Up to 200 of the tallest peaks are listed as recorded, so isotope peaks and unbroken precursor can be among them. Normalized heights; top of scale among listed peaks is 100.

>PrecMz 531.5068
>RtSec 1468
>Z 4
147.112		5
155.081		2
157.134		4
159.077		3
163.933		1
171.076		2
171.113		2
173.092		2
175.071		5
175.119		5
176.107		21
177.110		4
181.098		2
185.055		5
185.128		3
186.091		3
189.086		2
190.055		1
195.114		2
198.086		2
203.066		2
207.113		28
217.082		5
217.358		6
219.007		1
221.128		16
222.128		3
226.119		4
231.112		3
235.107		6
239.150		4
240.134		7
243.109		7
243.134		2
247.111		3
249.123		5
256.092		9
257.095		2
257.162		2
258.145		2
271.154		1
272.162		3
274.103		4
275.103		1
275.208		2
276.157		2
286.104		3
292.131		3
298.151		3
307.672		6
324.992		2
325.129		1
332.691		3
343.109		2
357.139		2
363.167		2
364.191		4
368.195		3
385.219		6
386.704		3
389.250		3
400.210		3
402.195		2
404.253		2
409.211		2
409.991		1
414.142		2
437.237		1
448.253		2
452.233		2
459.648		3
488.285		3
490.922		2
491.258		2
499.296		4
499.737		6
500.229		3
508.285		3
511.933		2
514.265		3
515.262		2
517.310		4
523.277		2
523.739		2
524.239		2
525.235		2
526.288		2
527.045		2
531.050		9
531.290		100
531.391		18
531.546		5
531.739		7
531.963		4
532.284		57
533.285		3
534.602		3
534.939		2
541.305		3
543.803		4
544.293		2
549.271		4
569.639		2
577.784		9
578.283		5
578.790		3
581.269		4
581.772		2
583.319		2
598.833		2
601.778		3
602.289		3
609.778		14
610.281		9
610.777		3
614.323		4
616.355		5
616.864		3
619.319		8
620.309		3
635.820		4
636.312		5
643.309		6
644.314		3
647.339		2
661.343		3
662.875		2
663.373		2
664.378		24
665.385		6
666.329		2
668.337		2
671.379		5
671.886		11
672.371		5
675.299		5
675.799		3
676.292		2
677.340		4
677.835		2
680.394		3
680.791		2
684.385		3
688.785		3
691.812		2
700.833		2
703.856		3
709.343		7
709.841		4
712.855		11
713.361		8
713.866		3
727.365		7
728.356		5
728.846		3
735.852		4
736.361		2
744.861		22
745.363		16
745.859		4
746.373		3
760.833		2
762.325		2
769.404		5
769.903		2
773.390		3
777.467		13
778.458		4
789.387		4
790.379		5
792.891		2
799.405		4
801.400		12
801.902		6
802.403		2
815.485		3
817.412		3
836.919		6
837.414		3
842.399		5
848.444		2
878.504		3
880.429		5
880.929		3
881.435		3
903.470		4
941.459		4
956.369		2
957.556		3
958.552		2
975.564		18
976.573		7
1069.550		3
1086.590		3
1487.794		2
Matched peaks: 147.112 [y1], 221.128 [a2], 231.112 [b2-H2O], 249.123 [b2], 256.092 [internal-DSA-H2O], 257.095 [internal-DSA-H2O M+1], 258.145 [y2-H2O], 271.154 [y4 2+], 272.162 [internal-SAI], 274.103 [internal-DSA], 275.103 [internal-DSA M+1], 276.157 [y2], 364.191 [y6 2+], 404.253 [y3], 526.288 [y9-H2O 2+], 534.602 [y14 3+], 534.939 [y14 3+ M+1], 541.305 [y4], 635.820 [y11 2+], 677.340 [y12-CH4SO 2+], 700.833 [y12-NH3 2+], 709.343 [y12 2+], 709.841 [y12 2+ M+1], 712.855 [y13-CH4SO 2+], 713.361 [y13-CH4SO 2+ M+1], 713.866 [y13-CH4SO 2+ M+2], 727.365 [y6], 735.852 [y13-H2O 2+], 736.361 [y13-H2O 2+ M+1], 744.861 [y13 2+], 745.363 [y13 2+ M+1], 745.859 [y13 2+ M+2], 769.404 [y14-CH4SO 2+], 769.903 [y14-CH4SO 2+ M+1], 792.891 [y14-NH3 2+], 801.400 [y14 2+], 801.902 [y14 2+ M+1], 802.403 [y14 2+ M+2], 836.919 [y15 2+], 837.414 [y15 2+ M+1], 842.399 [y7], 880.429 [y16 2+], 880.929 [y16 2+ M+1], 881.435 [y16 2+ M+2], 941.459 [y8], 1069.550 [y9]
Assignment: FTDSAIAM(ox)NSKVN(deam)GEHKEK - secure
Mods: oxidation on M8 and deamidation on N13; Calculated mass: 2122.0001 Da; Error: -0.9 ppm; Intensity explained: 23%; Backbone bonds with an ion: 15 of 18; Source protein: Ataxin-2-like protein (Atxn2l, Q7TQH0); Organism: Mus musculus; Precursor neutral mass: 2121.998 Da; Stretches of unproven order: F1-T2, N9-S10, G14-E15

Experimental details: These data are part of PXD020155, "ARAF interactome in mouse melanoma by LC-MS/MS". The sample analysed here came from Mus musculus. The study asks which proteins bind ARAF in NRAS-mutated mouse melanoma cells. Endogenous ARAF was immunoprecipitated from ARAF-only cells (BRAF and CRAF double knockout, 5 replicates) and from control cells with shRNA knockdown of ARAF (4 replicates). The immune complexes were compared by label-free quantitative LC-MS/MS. Sample conditions: strain: NRAS-mutated mouse melanoma cells; material: cultured melanoma cells; medium: HAM F-12 with 10% fetal bovine serum; extract: anti-ARAF immunoprecipitation, on-bead tryptic digest. The digesting enzyme was trypsin. Recorded with HCD fragmentation (instrument: Q Exactive HF-X).